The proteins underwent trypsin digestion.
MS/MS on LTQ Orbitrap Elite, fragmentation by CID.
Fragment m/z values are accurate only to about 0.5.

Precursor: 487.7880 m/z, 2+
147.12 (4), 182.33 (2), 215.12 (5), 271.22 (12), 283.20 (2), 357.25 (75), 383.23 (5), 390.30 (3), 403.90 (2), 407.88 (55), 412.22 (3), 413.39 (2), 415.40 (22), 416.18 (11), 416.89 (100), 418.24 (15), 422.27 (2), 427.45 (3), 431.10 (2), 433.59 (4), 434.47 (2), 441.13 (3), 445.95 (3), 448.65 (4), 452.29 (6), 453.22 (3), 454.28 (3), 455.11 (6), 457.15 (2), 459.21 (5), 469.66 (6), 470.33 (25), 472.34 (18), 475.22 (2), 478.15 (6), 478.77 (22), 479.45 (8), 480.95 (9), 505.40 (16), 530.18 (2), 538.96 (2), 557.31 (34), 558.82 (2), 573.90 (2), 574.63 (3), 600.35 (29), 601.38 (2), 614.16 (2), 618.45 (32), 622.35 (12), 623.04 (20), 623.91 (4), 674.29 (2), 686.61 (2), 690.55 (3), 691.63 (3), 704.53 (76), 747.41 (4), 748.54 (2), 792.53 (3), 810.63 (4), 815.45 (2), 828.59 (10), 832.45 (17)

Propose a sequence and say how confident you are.
AAQFSIPIK [confident, 99%]

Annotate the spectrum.
147.12 y_1, 357.25 y_3, 470.33 y_4, 557.31 y_5, 704.53 y_6, 832.45 y_7, 416.89 y_7++, 271.22 b_3, 418.24 b_4, 505.40 b_5, 618.45 b_6, 828.59 b_8, 407.88 y_7-H2O++, 600.35 b_6-H2O, 810.63 b_8-H2O, 390.30 a_4, 478.77 precursor-H2O++

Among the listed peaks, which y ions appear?
y1, y3, y4, y5, y6 and y7.